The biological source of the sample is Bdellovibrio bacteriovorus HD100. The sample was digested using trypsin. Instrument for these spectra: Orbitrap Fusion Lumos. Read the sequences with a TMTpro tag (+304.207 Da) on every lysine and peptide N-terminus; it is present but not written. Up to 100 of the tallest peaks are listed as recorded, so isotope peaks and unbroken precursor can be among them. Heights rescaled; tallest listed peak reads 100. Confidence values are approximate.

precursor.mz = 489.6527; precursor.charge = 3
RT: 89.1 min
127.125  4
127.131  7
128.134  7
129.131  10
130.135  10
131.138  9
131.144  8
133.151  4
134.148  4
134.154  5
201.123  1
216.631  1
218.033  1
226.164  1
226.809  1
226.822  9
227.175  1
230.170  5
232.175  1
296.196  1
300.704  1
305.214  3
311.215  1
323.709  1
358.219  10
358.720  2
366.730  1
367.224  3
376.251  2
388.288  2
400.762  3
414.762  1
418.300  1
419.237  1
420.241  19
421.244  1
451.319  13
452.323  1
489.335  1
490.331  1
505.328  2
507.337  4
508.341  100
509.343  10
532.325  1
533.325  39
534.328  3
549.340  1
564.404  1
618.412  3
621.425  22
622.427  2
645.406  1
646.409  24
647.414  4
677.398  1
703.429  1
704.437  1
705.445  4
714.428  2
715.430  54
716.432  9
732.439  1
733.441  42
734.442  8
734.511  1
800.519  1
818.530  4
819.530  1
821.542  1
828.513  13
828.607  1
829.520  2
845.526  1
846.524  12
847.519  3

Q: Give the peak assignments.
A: reporter = 127.125 | reporter = 127.131 | reporter = 128.134 | reporter = 129.131 | reporter = 130.135 | reporter = 131.138 | reporter = 131.144 | reporter = 133.151 | reporter = 134.148 | reporter = 134.154 | int LS = 201.123 | y1(2+) = 226.164 | int LL = 227.175 | whole tag = 305.214 | y3(2+) = 311.215 | b1 = 420.241 | b1 13C = 421.244 | y1 = 451.319 | y1 13C = 452.323 | y2-18 = 490.331 | a2 = 505.328 | y2 = 508.341 | y2 13C = 509.343 | b2 = 533.325 | b2 13C = 534.328 | a3 = 618.412 | y3 = 621.425 | y3 13C = 622.427 | b3 = 646.409 | b3 13C = 647.414 | a4 = 705.445 | b4-18 = 715.430 | b4-18 13C = 716.432 | b4 = 733.441 | b4 13C = 734.442 | y4 = 734.511 | a5 = 818.530 | a5 13C = 819.530 | y5 = 821.542 | b5-18 = 828.513 | b5-18 13C = 829.520 | b5 = 846.524

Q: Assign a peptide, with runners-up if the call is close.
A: DLLSLIGK 0.99

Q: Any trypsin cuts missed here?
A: No missed sites.

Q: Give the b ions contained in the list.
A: b1, b2, b3, b4 and b5.